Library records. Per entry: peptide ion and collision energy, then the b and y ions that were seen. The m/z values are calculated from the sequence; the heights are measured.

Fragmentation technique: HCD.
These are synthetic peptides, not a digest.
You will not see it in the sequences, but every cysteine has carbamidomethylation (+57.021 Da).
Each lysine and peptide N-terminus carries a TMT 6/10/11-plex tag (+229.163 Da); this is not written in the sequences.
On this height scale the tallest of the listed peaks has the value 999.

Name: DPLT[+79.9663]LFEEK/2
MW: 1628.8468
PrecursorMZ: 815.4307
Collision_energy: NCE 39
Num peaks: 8
345.1971 999 b1
376.2757 300 y1
442.2499 100 b2
505.3183 190 y2
555.3340 100 b3
634.3609 150 y3
781.4293 240 y4
894.5134 140 y5

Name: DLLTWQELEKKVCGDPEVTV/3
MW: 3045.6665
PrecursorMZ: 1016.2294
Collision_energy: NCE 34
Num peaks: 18
219.1339 444 y2
345.1971 999 b1
458.2812 777 b2
544.2977 555 y5
571.3653 777 b3
672.4130 555 b4
845.4841 111 y11++
857.9926 333 b10++
858.4922 444 b5
966.5474 111 y13++
986.5508 222 b6
1036.6216 222 b11++
1086.1558 222 b12++
1115.5934 333 b7
1166.1711 222 b13++
1228.6775 111 b8
1252.1953 777 b15++
1357.7201 111 b9

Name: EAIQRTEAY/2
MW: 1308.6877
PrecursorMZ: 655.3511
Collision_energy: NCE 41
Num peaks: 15
182.0812 320 y1
253.1183 130 y2
359.2128 460 b1
414.2505 180 b5++
430.2499 799 b2
464.7743 40 b6++
476.2484 20 y8++
529.2956 290 b7++
543.3340 999 b3
564.8141 110 b8++
639.3097 80 y5
671.3926 490 b4
767.3682 70 y6
880.4523 100 y7
951.4894 340 y8

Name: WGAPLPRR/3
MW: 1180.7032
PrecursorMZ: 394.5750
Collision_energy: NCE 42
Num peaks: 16
175.1190 889 y1
214.6400 90 y3++
271.1821 60 y4++
319.7085 100 y5++
331.2201 10 y2
355.2270 30 y6++
383.7378 50 y7++
416.2495 200 b1
428.2728 180 y3
473.2710 999 b2
541.3569 30 y4
544.3081 879 b3
638.4097 50 y5
641.3608 10 b4
754.4449 10 b5
766.4683 40 y7